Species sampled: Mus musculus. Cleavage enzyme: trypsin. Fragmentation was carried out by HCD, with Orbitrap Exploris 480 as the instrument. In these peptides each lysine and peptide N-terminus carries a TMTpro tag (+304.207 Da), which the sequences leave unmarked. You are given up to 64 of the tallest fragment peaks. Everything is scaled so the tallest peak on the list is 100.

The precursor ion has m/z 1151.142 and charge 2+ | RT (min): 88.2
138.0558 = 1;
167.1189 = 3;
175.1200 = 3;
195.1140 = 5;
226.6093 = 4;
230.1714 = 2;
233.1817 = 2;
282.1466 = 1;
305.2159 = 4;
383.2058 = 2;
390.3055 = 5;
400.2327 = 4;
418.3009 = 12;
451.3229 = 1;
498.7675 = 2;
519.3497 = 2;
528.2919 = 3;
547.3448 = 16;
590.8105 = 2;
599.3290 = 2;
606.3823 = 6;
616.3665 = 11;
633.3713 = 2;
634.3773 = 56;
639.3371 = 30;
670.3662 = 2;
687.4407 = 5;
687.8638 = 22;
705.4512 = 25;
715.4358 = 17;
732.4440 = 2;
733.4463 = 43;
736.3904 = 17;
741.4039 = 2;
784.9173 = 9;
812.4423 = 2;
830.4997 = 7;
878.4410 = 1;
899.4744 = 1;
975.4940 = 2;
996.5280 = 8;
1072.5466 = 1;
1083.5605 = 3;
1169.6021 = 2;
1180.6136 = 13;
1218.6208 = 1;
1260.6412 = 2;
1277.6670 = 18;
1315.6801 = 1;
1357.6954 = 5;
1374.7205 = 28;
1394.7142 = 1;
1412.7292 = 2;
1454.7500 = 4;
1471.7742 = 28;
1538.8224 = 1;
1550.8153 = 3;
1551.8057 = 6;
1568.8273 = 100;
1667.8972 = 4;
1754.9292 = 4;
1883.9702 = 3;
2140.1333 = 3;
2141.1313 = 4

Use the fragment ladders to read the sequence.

Precursor m/z 1151.142, charge 2+, neutral mass 2300.269 Da.

The y series is read from the C-terminus and starts from water plus a proton (19.018):
y1 175.1200: +156.1022 = R
y? 400.2327: +225.1127 = possibly P + Q (order not shown)
y? 528.2919: +128.0592 = possibly Q, or A + G (order not shown)
y? 599.3290: +71.0371 = A
y? 670.3662: +71.0372 = A
y? 741.4039: +71.0377 = A
y? 812.4423: +71.0384 = A
y? 899.4744: +87.0321 = S
y? 996.5280: +97.0536 = P
y? 1083.5605: +87.0325 = S
y? 1180.6136: +97.0531 = P
y? 1277.6670: +97.0534 = P
y? 1374.7205: +97.0535 = P
y? 1471.7742: +97.0537 = P
y? 1568.8273: +97.0531 = P
y? 1667.8972: +99.0699 = V
y? 1754.9292: +87.0320 = S
y? 1883.9702: +129.0410 = E
Delta (MH+ - last y): 417.31 = L/I with the terminal +304.21

b series | from N-terminus | start H+ (1.007):
b1 418.3009: +417.2936 = L/I with the terminal +304.21
b2 547.3448: +129.0439 = E
b3 634.3773: +87.0325 = S
b4 733.4463: +99.0690 = V
b5 830.4997: +97.0534 = P

Reading, N- to C-terminus: LESVPPPPPSPSAAAA{128.0592}{225.1127}R (unresolved stretches are given as masses). Leu and Ile weigh the same, so both are written L.

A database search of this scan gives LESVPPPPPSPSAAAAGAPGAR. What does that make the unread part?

128.0592 Da is GA, whose residues add up to 128.059.
225.1127 Da is PGA, whose residues add up to 225.111.
The whole peptide comes to 2300.245 Da, against 2300.269 measured.

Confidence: high
Peak labels: 167.1189 (internal-PP-CO), 175.1200 (y1), 195.1140 (internal-PP), 282.1466 (internal-PPS), 305.2159 (cleaved tag), 383.2058 (y4-NH3), 390.3055 (a1), 400.2327 (y4), 418.3009 (b1), 498.7675 (y12^2), 519.3497 (a2), 528.2919 (y6), 547.3448 (b2), 590.8105 (y14^2), 599.3290 (y7), 606.3823 (a3), 616.3665 (b3-H2O), 634.3773 (b3), 639.3371 (y15^2), 670.3662 (y8), 687.8638 (y16^2), 705.4512 (a4), 715.4358 (b4-H2O), 733.4463 (b4), 736.3904 (y17^2), 741.4039 (y9), 784.9173 (y18^2), 812.4423 (y10), 830.4997 (b5), 899.4744 (y11), 996.5280 (y12), 1083.5605 (y13), 1180.6136 (y14), 1260.6412 (y15-NH3), 1277.6670 (y15), 1357.6954 (y16-NH3), 1374.7205 (y16), 1454.7500 (y17-NH3), 1471.7742 (y17), 1550.8153 (y18-H2O), 1551.8057 (y18-NH3), 1568.8273 (y18), 1667.8972 (y19), 1754.9292 (y20), 1883.9702 (y21)